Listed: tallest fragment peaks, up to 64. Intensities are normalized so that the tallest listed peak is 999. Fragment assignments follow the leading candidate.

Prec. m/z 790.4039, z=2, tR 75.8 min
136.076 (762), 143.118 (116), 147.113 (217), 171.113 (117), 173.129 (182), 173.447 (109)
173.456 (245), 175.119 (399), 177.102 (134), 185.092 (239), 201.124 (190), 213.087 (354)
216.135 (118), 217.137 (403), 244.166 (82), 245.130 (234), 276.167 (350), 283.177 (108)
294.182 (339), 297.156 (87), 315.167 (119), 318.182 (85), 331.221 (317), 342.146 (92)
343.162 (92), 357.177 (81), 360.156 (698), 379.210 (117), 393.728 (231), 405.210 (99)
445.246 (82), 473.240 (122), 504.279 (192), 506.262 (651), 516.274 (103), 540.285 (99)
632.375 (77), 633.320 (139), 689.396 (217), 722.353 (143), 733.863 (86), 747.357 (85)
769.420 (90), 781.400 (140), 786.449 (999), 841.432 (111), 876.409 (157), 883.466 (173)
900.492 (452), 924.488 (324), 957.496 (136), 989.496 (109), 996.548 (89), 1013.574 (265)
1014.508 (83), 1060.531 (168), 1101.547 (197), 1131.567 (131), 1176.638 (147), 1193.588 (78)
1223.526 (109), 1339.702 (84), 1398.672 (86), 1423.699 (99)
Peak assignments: 175.119 = y1; 331.221 = y2; 516.274 = y9++; 633.320 = y11++; 733.863 = y13++; 201.124 = b2; 315.167 = b3; 747.357 = y6-NH3; 957.496 = y8-NH3; 1014.508 = y9-NH3; 1101.547 = y10-NH3; 297.156 = b3-H2O; 173.129 = a2; 781.400 = p-H2O++
Peptide call: LSNFSGPINFGDRR
Match probability: 90%
Other candidates: -
PTMs: none | Elemental formula: C69H106N22O21 | Mass error: +1.9 ppm | Share of listed intensity explained: 17% | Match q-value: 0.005 | Species: Fusobacterium nucleatum | Measured neutral mass: 1578.793 Da | Order taken from the database: F4-S5, G6-D12

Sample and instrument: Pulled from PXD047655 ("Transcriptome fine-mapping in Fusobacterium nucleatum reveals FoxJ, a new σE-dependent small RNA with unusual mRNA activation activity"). The sample derives from Fusobacterium nucleatum subsp. nucleatum ATCC 23726. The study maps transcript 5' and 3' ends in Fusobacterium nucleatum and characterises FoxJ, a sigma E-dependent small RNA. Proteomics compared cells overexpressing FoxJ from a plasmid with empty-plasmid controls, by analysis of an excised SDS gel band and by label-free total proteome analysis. Sample conditions: strain: ATCC 23726; material: cells; genome: NZ_CP028109.1. The digesting enzyme was trypsin. Acquisition: HCD on Orbitrap Fusion.